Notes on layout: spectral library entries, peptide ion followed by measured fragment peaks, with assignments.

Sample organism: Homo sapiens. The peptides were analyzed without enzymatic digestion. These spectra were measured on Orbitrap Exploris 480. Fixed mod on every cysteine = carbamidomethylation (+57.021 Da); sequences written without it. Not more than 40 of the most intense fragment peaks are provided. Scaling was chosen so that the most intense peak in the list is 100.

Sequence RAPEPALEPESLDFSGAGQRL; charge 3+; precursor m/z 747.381
(102.055 12) (imm(E))
(110.071 19)
(120.081 14) (imm(F))
(129.102 10)
(132.102 17) (y1)
(227.103 15) (internal PE)
(296.125 8) (internal PES-H2O)
(314.135 10) (internal PES)
(454.242 12) (b4)
(473.283 16) (y4)
(542.244 15) (internal PESLD)
(601.343 34) (y6)
(622.333 29) (b6)
(623.328 9)
(682.094 10)
(688.375 38) (y7)
(688.845 39) (y13++)
(689.348 41) (y13++ 13C)
(703.125 14)
(703.370 21)
(706.859 39)
(707.105 40)
(707.347 19)
(713.858 27)
(714.106 37)
(735.414 31) (b7)
(742.137 8)
(742.376 18)
(742.617 8)
(835.442 25) (y8)
(864.458 100) (b8)
(880.750 11)
(909.123 8)
(918.449 20)
(950.471 41) (y9)
(1063.553 11) (y10)
(1090.555 9) (b10)
(1150.586 16) (y11)
(1162.540 9)
(1376.683 22) (y13)
Confidence: almost certain, 99%